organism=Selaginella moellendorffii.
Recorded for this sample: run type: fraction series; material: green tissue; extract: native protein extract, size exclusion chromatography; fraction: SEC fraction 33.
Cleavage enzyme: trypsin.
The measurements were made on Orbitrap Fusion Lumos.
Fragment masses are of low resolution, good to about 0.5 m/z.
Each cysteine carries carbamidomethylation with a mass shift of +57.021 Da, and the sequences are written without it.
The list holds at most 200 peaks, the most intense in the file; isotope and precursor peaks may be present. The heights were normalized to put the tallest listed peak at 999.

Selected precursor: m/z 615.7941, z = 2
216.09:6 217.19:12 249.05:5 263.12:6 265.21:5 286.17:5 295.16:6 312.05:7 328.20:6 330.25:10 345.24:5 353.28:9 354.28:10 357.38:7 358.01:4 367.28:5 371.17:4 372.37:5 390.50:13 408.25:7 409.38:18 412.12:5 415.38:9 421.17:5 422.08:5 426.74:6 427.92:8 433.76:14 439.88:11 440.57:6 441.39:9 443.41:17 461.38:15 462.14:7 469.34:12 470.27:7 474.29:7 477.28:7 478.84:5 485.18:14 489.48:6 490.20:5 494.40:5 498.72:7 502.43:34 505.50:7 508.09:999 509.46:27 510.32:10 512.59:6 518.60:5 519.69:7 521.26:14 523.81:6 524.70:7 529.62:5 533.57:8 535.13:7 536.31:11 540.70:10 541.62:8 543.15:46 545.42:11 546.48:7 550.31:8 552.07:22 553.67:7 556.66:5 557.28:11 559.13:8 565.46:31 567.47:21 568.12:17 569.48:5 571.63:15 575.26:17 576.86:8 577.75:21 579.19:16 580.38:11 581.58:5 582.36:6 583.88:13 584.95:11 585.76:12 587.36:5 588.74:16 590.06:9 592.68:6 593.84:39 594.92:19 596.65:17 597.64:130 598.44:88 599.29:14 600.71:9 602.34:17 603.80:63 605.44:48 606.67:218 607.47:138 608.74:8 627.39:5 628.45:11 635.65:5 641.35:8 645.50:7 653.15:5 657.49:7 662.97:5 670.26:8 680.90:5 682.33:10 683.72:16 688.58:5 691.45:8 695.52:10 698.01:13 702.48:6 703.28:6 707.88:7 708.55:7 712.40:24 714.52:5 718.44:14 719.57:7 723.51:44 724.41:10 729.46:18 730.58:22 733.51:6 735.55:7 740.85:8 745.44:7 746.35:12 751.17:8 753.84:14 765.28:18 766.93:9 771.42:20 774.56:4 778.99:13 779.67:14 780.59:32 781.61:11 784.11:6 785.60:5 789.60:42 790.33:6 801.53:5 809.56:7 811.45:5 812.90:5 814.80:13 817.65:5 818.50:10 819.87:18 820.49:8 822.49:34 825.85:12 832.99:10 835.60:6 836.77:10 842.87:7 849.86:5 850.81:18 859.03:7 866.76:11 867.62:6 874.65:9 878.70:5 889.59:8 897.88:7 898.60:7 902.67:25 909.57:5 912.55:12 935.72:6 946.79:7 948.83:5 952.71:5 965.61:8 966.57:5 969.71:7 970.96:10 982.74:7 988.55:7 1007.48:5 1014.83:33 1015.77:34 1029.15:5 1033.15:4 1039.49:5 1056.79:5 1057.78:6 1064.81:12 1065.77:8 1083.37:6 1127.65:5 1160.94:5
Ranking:
#1 TDPM[Oxidation]YVVFSR (confidence 0.80)
#2 other (confidence 0.20)
Assignments:
y9++	565.46
b6+	723.51
b7+	822.49
y8++ or y4+	508.09
parent-H2O++	606.67
b6+ 13C	724.41